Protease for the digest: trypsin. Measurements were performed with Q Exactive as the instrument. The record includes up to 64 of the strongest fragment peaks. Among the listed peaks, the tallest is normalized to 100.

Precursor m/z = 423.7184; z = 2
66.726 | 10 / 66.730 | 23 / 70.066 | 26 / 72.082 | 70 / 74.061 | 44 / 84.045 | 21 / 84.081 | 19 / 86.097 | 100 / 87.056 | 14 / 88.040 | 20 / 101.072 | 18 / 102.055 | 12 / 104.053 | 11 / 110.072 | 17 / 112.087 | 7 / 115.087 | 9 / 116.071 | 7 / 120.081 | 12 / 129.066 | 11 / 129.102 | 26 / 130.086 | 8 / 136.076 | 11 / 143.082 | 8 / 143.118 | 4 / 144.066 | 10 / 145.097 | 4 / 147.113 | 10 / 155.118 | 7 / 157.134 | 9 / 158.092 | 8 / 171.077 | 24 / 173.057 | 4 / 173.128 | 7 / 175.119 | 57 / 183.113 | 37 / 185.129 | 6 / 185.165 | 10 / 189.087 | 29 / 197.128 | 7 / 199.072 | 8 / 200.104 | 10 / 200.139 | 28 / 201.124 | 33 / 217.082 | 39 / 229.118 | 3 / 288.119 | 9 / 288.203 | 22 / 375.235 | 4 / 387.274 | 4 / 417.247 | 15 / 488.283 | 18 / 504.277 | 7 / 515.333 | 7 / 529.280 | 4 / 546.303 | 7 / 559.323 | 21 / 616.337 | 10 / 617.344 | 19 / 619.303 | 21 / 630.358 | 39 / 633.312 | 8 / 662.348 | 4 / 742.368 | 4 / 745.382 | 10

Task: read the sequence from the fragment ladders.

Taking the precursor at m/z 423.7184 with its charge of 2+, we get a neutral mass of 845.422 Da.

y ladder (C-terminus first), start = water + proton (19.018):
y1 175.119: +156.101 = R
y2 288.203: +113.084 = L/I
y3 417.247: +129.044 = E
y4 488.283: +71.036 = A
y5 559.323: +71.040 = A
y6 630.358: +71.035 = A
y7 745.382: +115.024 = D
From the end of the y ladder to the whole peptide (MH+): 101.05 = T

b ions, from the N-terminus, starting at a proton (1.007):
b2 217.082: +216.075 = a gap, perhaps D + T, or E + S
b3 288.119: +71.037 = A

TDAAAELR is the matched peptide, and its calculated mass is 845.424 Da. The steps do not tell L from I, so the letters chosen there are not shown by the ladders.

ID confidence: 0.99
Fragment ions:
175.119  y(1)
288.203  y(2)
417.247  y(3)
488.283  y(4)
559.323  y(5)
630.358  y(6)
745.382  y(7)
217.082  b(2)
288.119  b(3)
158.092  y(1)-NH3
199.072  b(2)-H2O
74.061  a(1)
189.087  a(2)
84.045  E-H2O immonium
86.097  L/I immonium
88.040  D immonium
102.055  E immonium
112.087  R-NH3 immonium